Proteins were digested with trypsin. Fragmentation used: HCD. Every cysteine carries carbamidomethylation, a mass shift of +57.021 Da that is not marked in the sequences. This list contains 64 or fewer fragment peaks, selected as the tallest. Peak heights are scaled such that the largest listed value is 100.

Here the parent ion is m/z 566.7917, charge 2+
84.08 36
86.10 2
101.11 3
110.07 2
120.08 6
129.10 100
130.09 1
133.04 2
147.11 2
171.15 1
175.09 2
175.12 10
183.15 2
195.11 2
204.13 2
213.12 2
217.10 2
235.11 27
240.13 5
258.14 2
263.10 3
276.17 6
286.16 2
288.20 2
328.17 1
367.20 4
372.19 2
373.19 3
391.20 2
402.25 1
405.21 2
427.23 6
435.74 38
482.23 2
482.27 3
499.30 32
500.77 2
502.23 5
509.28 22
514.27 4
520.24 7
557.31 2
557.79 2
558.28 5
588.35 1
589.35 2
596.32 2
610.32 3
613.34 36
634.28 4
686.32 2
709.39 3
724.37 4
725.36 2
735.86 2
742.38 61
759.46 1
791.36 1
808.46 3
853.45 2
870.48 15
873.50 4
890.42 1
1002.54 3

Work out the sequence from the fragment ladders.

The neutral mass calculated from the precursor m/z 566.7917 and charge 2+ is 1131.569 Da.

We read the y series from the C-terminus, starting from water plus a proton (19.018):
y1 175.12: +156.10 = R
y2 288.20: +113.08 = L/I
y3 402.25: +114.05 = N
y4 499.30: +97.05 = P
y5 613.34: +114.04 = N
y6 742.38: +129.04 = E
y7 870.48: +128.10 = K
Gap from the last y ion to MH+: 262.10 = possibly D + F, or M + M

b-ion ladder, read starting at the N-terminus, from a single proton (1.007):
b2 263.10: +262.09 = possibly D + F, or M + M
b3 391.20: +128.10 = K
b4 520.24: +129.04 = E
b5 634.28: +114.04 = N

That gives <gap 262.09>KENPNLR; these steps do not settle the rest. L = Leu or Ile.

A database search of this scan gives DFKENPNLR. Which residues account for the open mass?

Gap 262.09 -> DF (262.095)
The whole peptide comes to 1131.567 Da, against 1131.569 measured.

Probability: 0.99
Interpreted peaks:
y1: 175.12
y2: 288.20
y3: 402.25
y4: 499.30
y5: 613.34
y6: 742.38
y7: 870.48
y7++: 435.74
y8++: 509.28
b2: 263.10
b3: 391.20
b4: 520.24
b5: 634.28
y4-NH3: 482.27
y5-NH3: 596.32
y6-H2O: 724.37
y6-NH3: 725.36
y7-NH3: 853.45
y7-NH3++: 427.23
y8-NH3++: 500.77
b3-H2O: 373.19
b4-H2O: 502.23
a2: 235.11
parent-H2O++: 557.79
parent-NH3++: 558.28
internal KE-H2O: 240.13
internal KE: 258.14
internal FK: 276.17
internal KEN: 372.19
internal FKE: 405.21
immonium K-NH3: 84.08
immonium L/I: 86.10
immonium K: 101.11
immonium F: 120.08